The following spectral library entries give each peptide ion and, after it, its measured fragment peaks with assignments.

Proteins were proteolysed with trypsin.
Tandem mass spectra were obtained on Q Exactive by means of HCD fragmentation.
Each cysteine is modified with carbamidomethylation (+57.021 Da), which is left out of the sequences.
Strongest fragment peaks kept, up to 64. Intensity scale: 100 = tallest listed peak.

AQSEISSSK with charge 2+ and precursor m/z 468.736
737.3677 | 100 y(7)+
129.1023 | 49 y(1)-H2O+
183.0767 | 44 b(2)-NH3+
200.1760 | 43
408.2082 | 43 y(4)+
200.1030 | 43 b(2)+
154.1227 | 26
521.2921 | 24 y(5)+
175.1194 | 23
848.4018 | 22 y(8)-NH3+
321.1761 | 18 y(3)+
424.2105 | 17 y(8)-H2O++
166.0502 | 16
234.1451 | 15 y(2)+
650.3350 | 15 y(6)+
217.0816 | 12 internal-SE
136.1119 | 12
405.2237 | 12
147.1129 | 11 y(1)+
447.2475 | 9
531.7510 | 8
172.1085 | 8 a(2)+
719.3562 | 8 y(7)-H2O+
110.0717 | 7
830.3834 | 7
934.3886 | 7
330.1680 | 7 internal-SEI
933.3859 | 6
304.1618 | 6
226.1557 | 6
232.1115 | 6
182.1654 | 6
102.0557 | 6 immonium E
136.0762 | 5
447.7596 | 5
244.1416 | 5
130.0869 | 5 y(1)-NH3+
267.1172 | 5
183.1490 | 5
750.3542 | 5
415.2011 | 5
433.2072 | 5
120.0812 | 5
425.7471 | 5
129.1128 | 4
632.3273 | 4 y(6)-H2O+
838.3405 | 4
226.1316 | 4
438.7441 | 4
287.1348 | 4 b(3)+
101.0716 | 4 immonium Q
158.0931 | 4
201.1241 | 4 internal-IS
676.3030 | 4
723.3102 | 4
129.0660 | 4
460.7503 | 4
227.1147 | 4
155.0819 | 4
169.0618 | 4
747.3315 | 4
451.2183 | 4
185.1640 | 4
138.0546 | 4
Confidence: confident

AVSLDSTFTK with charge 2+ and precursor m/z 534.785
143.1179 | 100 a(2)+
898.4532 | 84 y(8)+
267.1164 | 43
774.4315 | 41
698.3348 | 39 y(6)+
171.1136 | 35 b(2)+
675.3666 | 31
129.1028 | 23 y(1)-H2O+
583.3095 | 22 y(5)+
576.2908 | 21
120.0810 | 20 immonium F
295.1110 | 20
173.1286 | 20 internal-SL-CO
144.0655 | 19
189.0869 | 15 internal-ST
937.4948 | 15
852.4440 | 14
147.1132 | 14 y(1)+
136.0758 | 14
222.0951 | 13
104.0533 | 12
811.4161 | 12 y(7)+
201.1233 | 11 internal-SL
395.2290 | 11 y(3)+
199.0726 | 11
310.1760 | 10
237.1345 | 9
248.1607 | 9 y(2)+
880.4367 | 8 y(8)-H2O+
217.0819 | 8
240.1337 | 8 b(3)-H2O+
258.1466 | 7 b(3)+
537.3063 | 7
655.3600 | 6
249.1252 | 6 internal-TF
102.0548 | 6
171.1496 | 6
195.0143 | 6
737.4176 | 6
178.0519 | 6
496.2695 | 6
336.2041 | 5
286.1052 | 5
303.4094 | 5
162.7570 | 5
372.5569 | 5
210.0254 | 5
143.0315 | 5
129.3007 | 5
119.9309 | 5
110.0711 | 5
126.4748 | 4
Confidence: confident

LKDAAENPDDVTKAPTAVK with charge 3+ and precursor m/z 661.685
129.1024 | 100 y(1)-H2O+
857.4901 | 88
856.4891 | 73
236.0413 | 48
1241.6702 | 21 y(12)+
515.3113 | 21 y(5)+
586.3537 | 18 y(6)+
621.3381 | 18 y(12)++
871.4289 | 16 y(17)++
160.0424 | 14
210.0258 | 14
242.1873 | 13 b(2)+
147.1128 | 12 y(1)+
254.0520 | 12
815.4969 | 11 y(8)+
624.3224 | 10
212.0413 | 10
387.1527 | 10 internal-DAAE
178.0529 | 9
175.1194 | 9
130.0866 | 8 y(1)-NH3+
115.0214 | 7
678.3585 | 7 y(13)++
1355.6899 | 7 y(13)+
226.1180 | 6
623.9786 | 6
742.8812 | 6 y(14)++
343.1628 | 6
709.3524 | 6
169.0978 | 6
742.3712 | 6 b(7)+
814.4310 | 6
1069.4847 | 6 b(10)+
357.2156 | 6 b(3)+
778.4040 | 6 y(15)++
591.2476 | 6
428.2551 | 6 b(4)+
862.9341 | 6 y(17)-NH3++
244.0931 | 6
1144.6143 | 5 y(11)+
246.1824 | 5 y(2)+
709.8442 | 5
187.0712 | 5
272.1263 | 5
560.3220 | 5
405.6425 | 5
176.0191 | 5
238.0373 | 5
190.8628 | 4
497.2713 | 4
197.1654 | 4
501.1993 | 4
Confidence: confident

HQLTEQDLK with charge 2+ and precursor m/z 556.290
110.0716 | 100 immonium H
260.1968 | 42 y(2)+
266.1247 | 41 b(2)+
846.4557 | 36 y(7)+
147.1128 | 35 y(1)+
852.3853 | 34 b(7)+
129.1026 | 28 y(1)-H2O+
155.0930 | 26
130.0864 | 22 y(1)-NH3+
249.0981 | 18 b(2)-NH3+
957.4858 | 18 y(8)-NH3+
733.3722 | 16 y(6)+
974.5049 | 14
538.7719 | 14
210.0253 | 14
379.2076 | 12 b(3)+
375.2233 | 10 y(3)+
361.1989 | 8 b(3)-H2O+
609.2981 | 8 b(5)+
737.3563 | 7 b(6)+
442.3344 | 7
248.1128 | 6 b(2)-H2O+
244.0912 | 6 internal-QD
503.2825 | 6 y(4)+
462.2461 | 6 b(4)-H2O+
817.3476 | 5
965.4664 | 5 b(8)+
632.3246 | 5 y(5)+
956.4993 | 5 y(8)-H2O+
178.0529 | 5
175.1183 | 5
587.2635 | 4
697.3171 | 4
835.3490 | 4
591.2889 | 4 b(5)-H2O+
539.2621 | 4
242.1868 | 4 y(2)-H2O+
101.0714 | 4 immonium Q
728.4070 | 3
252.0343 | 3
574.2540 | 3
785.3955 | 3
138.0661 | 3
179.0363 | 3
409.1701 | 3
225.0970 | 3
136.2048 | 3
329.6884 | 3
403.8705 | 3
134.1857 | 3
227.3997 | 3
Confidence: confident

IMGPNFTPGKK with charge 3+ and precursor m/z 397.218
136.0758 | 100
429.2818 | 77 y(4)+
120.0810 | 75 immonium F
129.1024 | 53 y(1)-H2O+
169.1336 | 47
217.1371 | 36 a(2)+
283.1766 | 26 internal-PGK
466.2495 | 25
127.0868 | 21 internal-GP-CO
147.1128 | 19 y(1)+
465.2465 | 19
299.1390 | 19
791.4390 | 17 y(7)+
375.2352 | 16
186.1241 | 15 internal-GK
629.3120 | 14
530.3321 | 14 y(5)+
212.1032 | 13 internal-PN
155.0818 | 12 internal-GP
677.3999 | 12 y(6)+
318.1772 | 11
104.0531 | 11 immonium M
444.7516 | 11 y(8)++
269.1248 | 11 internal-GPN
275.2080 | 10 y(2)+
130.0866 | 10 y(1)-NH3+
332.2289 | 9 y(3)+
473.2648 | 9 y(9)++
513.2488 | 9 b(5)+
245.1311 | 7 b(2)+
261.1566 | 6
124.1121 | 6
305.1959 | 6
283.1422 | 6
215.1449 | 6 y(4)++
774.4141 | 5 y(7)-NH3+
945.5057 | 5 y(9)+
388.1976 | 5
359.1700 | 5 internal-PNF
110.0717 | 5
288.2034 | 5
119.0494 | 5
411.2700 | 5 y(4)-H2O+
261.6544 | 4
140.1434 | 4
400.1660 | 4 internal-MGPN
659.3882 | 4 y(6)-H2O+
302.1539 | 4 b(3)+
436.2439 | 4 y(8)-NH3++
888.4810 | 4 y(8)+
454.2105 | 4
416.1927 | 4 internal-GPNF
253.0197 | 4
464.2584 | 4 y(9)-H2O++
301.1870 | 4
175.1191 | 4
512.3223 | 4 y(5)-H2O+
252.0991 | 3
207.1121 | 3
615.2944 | 3
226.1168 | 3
301.1502 | 3
628.3107 | 3
103.0545 | 3
Confidence: confident